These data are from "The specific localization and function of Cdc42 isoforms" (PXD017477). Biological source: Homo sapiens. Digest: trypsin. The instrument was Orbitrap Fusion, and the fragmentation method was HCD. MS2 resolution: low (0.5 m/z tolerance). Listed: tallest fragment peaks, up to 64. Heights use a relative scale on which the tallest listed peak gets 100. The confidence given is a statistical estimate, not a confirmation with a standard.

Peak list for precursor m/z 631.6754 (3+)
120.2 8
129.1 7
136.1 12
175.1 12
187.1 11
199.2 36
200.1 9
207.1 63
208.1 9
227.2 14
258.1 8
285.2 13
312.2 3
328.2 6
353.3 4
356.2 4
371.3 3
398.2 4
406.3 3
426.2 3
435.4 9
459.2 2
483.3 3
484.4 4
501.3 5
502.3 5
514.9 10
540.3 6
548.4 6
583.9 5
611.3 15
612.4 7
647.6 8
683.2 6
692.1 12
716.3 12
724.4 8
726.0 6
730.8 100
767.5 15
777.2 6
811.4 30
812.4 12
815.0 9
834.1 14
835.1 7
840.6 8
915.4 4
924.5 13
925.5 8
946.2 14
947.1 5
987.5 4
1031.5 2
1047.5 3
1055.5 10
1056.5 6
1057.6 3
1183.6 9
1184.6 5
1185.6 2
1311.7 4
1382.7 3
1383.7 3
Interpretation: LLNGLAQQMISLANNHR
Conf.: secure, 99%
Modifications: none | Precursor error: -0.4 ppm | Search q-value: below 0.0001 | Protein: DNA repair protein RAD51 homolog 3 (RAD51C, O43502) | Neutral mass: 1892.004 Da
Annotation: 175.1 [y1] | 199.2 [a2] | 227.2 [b2] | 312.2 [y2] | 398.2 [b4] | 406.3 [y7^2] | 426.2 [y3] | 483.3 [a5] | 540.3 [y4] | 611.3 [y5] | 612.4 [y5 M+1] | 692.1 [y12^2] | 724.4 [y6] | 811.4 [y7] | 812.4 [y7 M+1] | 834.1 [y15^2] | 924.5 [y8] | 925.5 [y8 M+1] | 1055.5 [y9] | 1056.5 [y9 M+1] | 1183.6 [y10] | 1184.6 [y10 M+1] | 1311.7 [y11] | 1382.7 [y12] | 1383.7 [y12 M+1]